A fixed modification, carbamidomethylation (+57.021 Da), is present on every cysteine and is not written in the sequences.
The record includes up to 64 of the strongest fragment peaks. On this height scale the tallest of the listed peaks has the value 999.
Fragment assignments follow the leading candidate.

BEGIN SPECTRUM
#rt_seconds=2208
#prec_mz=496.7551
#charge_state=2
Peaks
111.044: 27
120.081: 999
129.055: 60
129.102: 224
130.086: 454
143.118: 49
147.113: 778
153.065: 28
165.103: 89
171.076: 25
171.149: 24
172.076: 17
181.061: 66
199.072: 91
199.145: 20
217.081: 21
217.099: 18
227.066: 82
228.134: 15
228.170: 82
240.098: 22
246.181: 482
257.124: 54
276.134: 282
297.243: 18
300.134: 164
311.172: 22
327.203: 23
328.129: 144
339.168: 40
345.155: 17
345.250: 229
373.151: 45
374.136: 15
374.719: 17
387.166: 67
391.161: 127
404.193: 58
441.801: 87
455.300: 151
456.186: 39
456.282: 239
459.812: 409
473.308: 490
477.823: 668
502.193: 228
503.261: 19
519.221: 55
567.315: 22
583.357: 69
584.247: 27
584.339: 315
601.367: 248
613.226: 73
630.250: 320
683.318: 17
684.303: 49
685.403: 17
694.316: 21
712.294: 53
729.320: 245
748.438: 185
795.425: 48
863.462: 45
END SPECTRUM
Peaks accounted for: {"147.113": "y1+ +K", "246.181": "y2+ +V", "345.250": "y3+ +V", "473.308": "y4+ +Q", "601.367": "y5+ +Q", "748.438": "y6+ +F", "374.719": "y6++", "129.102": "y1-H2O+", "130.086": "y1-NH3+", "228.170": "y2-H2O+", "455.300": "y4-H2O+", "456.282": "y4-NH3+", "584.339": "y5-NH3+", "227.066": "b2-H2O+", "374.136": "b3-H2O+", "502.193": "b4-H2O+", "630.250": "b5-H2O+", "729.320": "b6-H2O+", "217.081": "a2+", "171.149": "int VV-CO", "199.145": "int VV", "228.134": "int QV", "257.124": "int QQ", "276.134": "int FQ", "327.203": "int QVV", "404.193": "int FQQ", "503.261": "int FQQV", "120.081": "Imm-F"}
Suggested sequence: (+42.01)-DSFQQVVK 0.99
Elemental formula: C44H69N11O15; Theoretical neutral mass: 991.4975 Da; Bonds covered: 6 of 7; Protein: Aryl hydrocarbon receptor nuclear translocator (ARNT, P27540); Residues: 410-417; Taxon: Homo sapiens; Order not fixed by the main ion series: D1-S2

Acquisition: Source species: Homo sapiens. Enzymatic digestion was performed using trypsin. Peptides were fragmented with HCD.